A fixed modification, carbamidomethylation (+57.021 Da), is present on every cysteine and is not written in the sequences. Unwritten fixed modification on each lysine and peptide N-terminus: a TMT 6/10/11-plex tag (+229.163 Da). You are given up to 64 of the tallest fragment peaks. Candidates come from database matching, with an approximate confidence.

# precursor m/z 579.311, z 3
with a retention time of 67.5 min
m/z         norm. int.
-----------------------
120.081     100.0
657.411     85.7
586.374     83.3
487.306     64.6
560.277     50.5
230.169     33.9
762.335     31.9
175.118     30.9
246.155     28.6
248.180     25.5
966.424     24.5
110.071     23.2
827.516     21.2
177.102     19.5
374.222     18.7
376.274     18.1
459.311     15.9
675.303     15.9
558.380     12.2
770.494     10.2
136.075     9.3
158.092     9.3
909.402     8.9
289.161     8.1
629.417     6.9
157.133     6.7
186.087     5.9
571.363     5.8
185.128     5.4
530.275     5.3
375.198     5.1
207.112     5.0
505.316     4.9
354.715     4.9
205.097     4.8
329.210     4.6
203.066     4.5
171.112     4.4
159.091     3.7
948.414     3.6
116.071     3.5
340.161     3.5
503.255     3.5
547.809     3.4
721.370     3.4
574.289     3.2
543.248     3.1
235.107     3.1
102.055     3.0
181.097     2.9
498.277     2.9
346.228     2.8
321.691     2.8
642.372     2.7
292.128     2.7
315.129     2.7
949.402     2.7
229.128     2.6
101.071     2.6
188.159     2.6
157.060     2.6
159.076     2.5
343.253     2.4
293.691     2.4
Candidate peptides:
1. GSLVALGFSDGQEAR [firm, 99%]
Elemental formula: C72[13C]4H123N20[15N]O25 | Share of listed intensity explained: 83% | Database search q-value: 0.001 | Source protein: Phosphatidylinositol 3-kinase regulatory subunit alpha (Pik3r1, P26450) | Taxon: Mus musculus
Peak labels:
Imm-Q: 101.071
Imm-E: 102.055
Imm-F: 120.081
internal AL-28: 157.133
y1-17: 158.092
internal VA: 171.112
y1: 175.118
internal GF-28: 177.102
internal AL: 185.128
internal GQ: 186.087
internal SD: 203.066
internal GF: 205.097
internal FS-28: 207.112
y2-17: 229.128
tag ion: 230.169
internal FS: 235.107
y2: 246.155
internal GFS: 292.128
internal GQE: 315.129
a2: 346.228
b2: 374.222
y3: 375.198
a3: 459.311
b3: 487.306
y4: 503.255
y5-17: 543.248
a4: 558.380
y5: 560.277
b4: 586.374
a5: 629.417
b5: 657.411
y6: 675.303
y7: 762.335
b6: 770.494
b7: 827.516
y8: 909.402
y9-18: 948.414
y9-17: 949.402
y9: 966.424

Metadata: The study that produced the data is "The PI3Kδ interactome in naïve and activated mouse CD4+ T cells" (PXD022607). Species: Mus musculus. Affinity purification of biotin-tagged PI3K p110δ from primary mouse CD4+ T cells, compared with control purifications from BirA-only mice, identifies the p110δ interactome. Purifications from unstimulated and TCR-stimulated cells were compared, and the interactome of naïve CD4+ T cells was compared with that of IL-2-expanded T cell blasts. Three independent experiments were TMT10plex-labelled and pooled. Peptides were produced with trypsin as the protease. Acquisition: HCD on Q Exactive Plus.